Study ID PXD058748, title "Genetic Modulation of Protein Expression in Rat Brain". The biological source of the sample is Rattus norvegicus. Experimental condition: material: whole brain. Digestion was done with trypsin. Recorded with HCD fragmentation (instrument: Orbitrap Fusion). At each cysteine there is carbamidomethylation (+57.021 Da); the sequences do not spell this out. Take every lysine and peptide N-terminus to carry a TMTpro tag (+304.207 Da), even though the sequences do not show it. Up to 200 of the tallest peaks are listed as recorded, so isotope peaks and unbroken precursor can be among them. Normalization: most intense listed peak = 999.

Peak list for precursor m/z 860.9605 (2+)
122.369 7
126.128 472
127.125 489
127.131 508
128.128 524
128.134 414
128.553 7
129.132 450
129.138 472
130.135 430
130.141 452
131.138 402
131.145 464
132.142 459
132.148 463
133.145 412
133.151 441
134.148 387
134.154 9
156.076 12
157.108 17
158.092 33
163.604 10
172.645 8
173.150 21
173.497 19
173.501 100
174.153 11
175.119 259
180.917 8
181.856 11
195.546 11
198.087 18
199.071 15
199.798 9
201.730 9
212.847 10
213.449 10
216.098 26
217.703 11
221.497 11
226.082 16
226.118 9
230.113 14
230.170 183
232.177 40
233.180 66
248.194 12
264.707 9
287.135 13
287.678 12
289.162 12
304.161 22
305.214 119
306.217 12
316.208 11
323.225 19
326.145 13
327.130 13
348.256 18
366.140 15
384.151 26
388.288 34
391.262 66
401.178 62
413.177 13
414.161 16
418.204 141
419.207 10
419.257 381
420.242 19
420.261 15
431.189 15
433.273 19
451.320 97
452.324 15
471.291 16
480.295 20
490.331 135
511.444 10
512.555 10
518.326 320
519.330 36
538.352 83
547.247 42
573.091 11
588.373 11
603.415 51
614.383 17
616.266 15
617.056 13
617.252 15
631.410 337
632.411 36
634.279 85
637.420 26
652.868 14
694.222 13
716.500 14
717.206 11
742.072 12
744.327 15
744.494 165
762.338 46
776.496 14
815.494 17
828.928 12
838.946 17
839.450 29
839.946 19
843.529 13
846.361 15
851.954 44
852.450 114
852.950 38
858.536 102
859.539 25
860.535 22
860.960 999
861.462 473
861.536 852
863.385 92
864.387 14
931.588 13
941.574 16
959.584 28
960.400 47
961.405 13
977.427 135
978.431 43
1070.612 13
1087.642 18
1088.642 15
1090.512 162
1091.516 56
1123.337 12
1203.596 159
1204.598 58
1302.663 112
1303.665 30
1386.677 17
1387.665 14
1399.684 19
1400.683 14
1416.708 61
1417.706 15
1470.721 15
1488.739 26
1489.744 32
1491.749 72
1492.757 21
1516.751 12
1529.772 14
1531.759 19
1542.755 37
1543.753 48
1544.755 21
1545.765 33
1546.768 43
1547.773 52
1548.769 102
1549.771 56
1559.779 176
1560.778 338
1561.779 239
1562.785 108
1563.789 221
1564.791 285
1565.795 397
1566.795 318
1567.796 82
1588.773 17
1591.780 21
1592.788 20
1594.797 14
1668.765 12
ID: NVLINTQSENER (confidence 0.99)
Molecular formula: C65[13C]7H122N20[15N]2O26
Theoretical neutral mass: 1719.9076 Da
Error: -0.7 ppm
Intensity explained: 71%
Cleavages seen: 11 of 11
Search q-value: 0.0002
Source protein: Bicaudal D homolog 2 (Drosophila) (Bicd2, Q496Z1)
Location: 130-141
Organism: Rattus norvegicus
Fragment ions: p++ at 860.960, reporter ion at 128.128, reporter ion at 127.131, reporter ion at 127.125, p++ 13C at 861.462, reporter ion at 126.128, reporter ion at 129.138, reporter ion at 131.145, reporter ion at 132.148, reporter ion at 132.142, reporter ion at 130.141, reporter ion at 129.132, reporter ion at 133.151, reporter ion at 130.135, reporter ion at 128.134, reporter ion at 133.145, reporter ion at 131.138, reporter ion at 134.148, b1+ at 419.257, b3+ at 631.410, b2+ at 518.326, y1+ at 175.119, b4+ at 744.494, y9+ at 1090.512, y10+ at 1203.596, y3+ at 418.204, y8+ at 977.427, a2+ at 490.331, cleaved tag at 305.214, p-NH3++ at 852.450, y11+ at 1302.663, b5+ at 858.536, y7+ at 863.385, y5+ at 634.279, a1+ at 391.262, y3-NH3+ at 401.178, y10+ 13C at 1204.598, y9+ 13C at 1091.516, a3+ at 603.415, y8-NH3+ at 960.400, y6+ at 762.338, p-H2O++ at 851.954, y8+ 13C at 978.431, y4+ at 547.247, p-NH3++ 13C at 852.950, b2+ 13C at 519.330, b3+ 13C at 632.411, y1-NH3+ at 158.092, y11+ 13C at 1303.665, b6+ at 959.584, int(NT) at 216.098, b5+ 13C at 859.539, b5+ 13C2 at 860.535, y2+ at 304.161, int(NT-H2O) at 198.087, b7+ at 1087.642, b3-NH3+ at 614.383, y1-H2O+ at 157.108, b6-H2O+ at 941.574, b1+ 13C at 420.261, int(NTQS) at 431.189, y7-NH3+ at 846.361, y6-H2O+ at 744.327, y5-H2O+ at 616.266, b7+ 13C at 1088.642, y5-NH3+ at 617.252, int(TQ) at 230.113, a4+ at 716.500, y7+ 13C at 864.387, b11-NH3+ at 1529.772, a6+ at 931.588, b7-NH3+ at 1070.612, y8-NH3+ 13C at 961.405, y2-NH3+ at 287.135, cleaved tag 13C at 306.217, y3+ 13C at 419.207, reporter ion at 134.154